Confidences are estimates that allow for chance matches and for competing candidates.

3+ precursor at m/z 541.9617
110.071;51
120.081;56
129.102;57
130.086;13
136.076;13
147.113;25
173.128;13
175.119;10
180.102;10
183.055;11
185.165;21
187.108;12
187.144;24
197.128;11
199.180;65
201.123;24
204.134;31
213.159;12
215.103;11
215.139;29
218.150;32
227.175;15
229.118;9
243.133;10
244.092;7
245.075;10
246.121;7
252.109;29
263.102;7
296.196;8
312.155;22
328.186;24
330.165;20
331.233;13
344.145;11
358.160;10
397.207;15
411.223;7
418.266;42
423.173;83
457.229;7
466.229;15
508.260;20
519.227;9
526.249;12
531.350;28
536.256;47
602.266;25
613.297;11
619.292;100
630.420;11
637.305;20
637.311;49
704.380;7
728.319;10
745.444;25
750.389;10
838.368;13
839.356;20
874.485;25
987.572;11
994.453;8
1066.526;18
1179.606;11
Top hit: HNGNITLEDVISIAK
Reliability: confident, 99%
Lower-ranked matches: n/a
PTMs: none
Formula: C70H118N20O24
Theoretical neutral mass: 1622.8628 Da
Share of listed intensity explained: 63%
Observed mass: 1622.863 Da
Stretches of unproven order: H1-N2, G3-N4
Ion assignments: y1 at 147.113, y2 at 218.150, y3 at 331.233, y4 at 418.266, y5 at 531.350, y6 at 630.420, y7 at 745.444, y8 at 874.485, y9 at 987.572, b2 at 252.109, b4 at 423.173, b5 at 536.256, b6 at 637.305, b7 at 750.389, b9 at 994.453, y1-H2O at 129.102, y1-NH3 at 130.086, y2-NH3 at 201.123, b5-NH3 at 519.227, b6-H2O at 619.292, a5 at 508.260, int(VI-CO) at 185.165, int(DV-CO) at 187.108, int(IT-CO) at 187.144, int(IT-H2O) at 197.128, int(VI) at 213.159, int(DV) at 215.103, int(IT) at 215.139, int(LE) at 243.133, int(ED) at 245.075, int(DVI) at 328.186, int(EDV) at 344.145, int(LED) at 358.160, int(LEDV) at 457.229, immonium H at 110.071

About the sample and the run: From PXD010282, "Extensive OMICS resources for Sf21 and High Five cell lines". The study covers Spodoptera frugiperda and Trichoplusia ni. The sample: strain: Sf21; material: cells; extract: tryptic peptides, high pH reversed-phase prefractionated; method: MaxQuant Andromeda peak list, HCD FTMS. Digestion enzyme: trypsin. Processing: isotope clusters collapsed and converted to charge 1; other peaks left as measured.